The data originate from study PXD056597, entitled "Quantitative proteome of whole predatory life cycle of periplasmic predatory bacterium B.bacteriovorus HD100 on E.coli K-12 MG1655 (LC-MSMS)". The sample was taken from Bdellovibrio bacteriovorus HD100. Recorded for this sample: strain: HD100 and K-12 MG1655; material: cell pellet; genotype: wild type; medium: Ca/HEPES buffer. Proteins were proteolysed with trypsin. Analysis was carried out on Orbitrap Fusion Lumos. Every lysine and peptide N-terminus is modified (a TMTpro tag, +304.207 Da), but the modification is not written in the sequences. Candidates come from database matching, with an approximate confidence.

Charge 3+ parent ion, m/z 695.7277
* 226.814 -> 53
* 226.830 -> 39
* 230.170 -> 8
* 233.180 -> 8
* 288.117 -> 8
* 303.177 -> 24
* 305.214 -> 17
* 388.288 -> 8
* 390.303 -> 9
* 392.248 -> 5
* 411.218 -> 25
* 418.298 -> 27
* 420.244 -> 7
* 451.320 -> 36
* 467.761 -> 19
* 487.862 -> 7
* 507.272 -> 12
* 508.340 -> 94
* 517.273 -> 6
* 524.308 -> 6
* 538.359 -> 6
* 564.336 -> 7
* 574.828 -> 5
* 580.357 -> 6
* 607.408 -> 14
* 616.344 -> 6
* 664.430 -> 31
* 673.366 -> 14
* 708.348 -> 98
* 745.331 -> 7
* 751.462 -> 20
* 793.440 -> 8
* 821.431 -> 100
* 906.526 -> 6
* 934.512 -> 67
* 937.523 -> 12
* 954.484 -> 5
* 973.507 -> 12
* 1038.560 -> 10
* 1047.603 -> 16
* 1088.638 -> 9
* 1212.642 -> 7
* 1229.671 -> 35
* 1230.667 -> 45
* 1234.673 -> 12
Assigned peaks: 451.32 = y1 | 508.34 = y2 | 607.41 = y3 | 664.43 = y4 | 751.46 = y5 | 937.52 = y7 | 392.25 = b1 | 507.27 = b2 | 708.35 = b4 | 821.43 = b5 | 934.51 = b6 | 1047.60 = b7 | 793.44 = a5 | 906.53 = a6 | 288.12 = internal TGE | 305.21 = tag ion
Match: SDSNILITGESGVGK (confidence 99%)
Mods: only the fixed ones; Error: +0.1 ppm; Share of listed intensity explained: 56%; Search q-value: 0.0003; From protein: NtrC family transcriptional regulator (Bd1891, Q6MLW2); Residues: 235-249; Protein's organism: Bdellovibrio bacteriovorus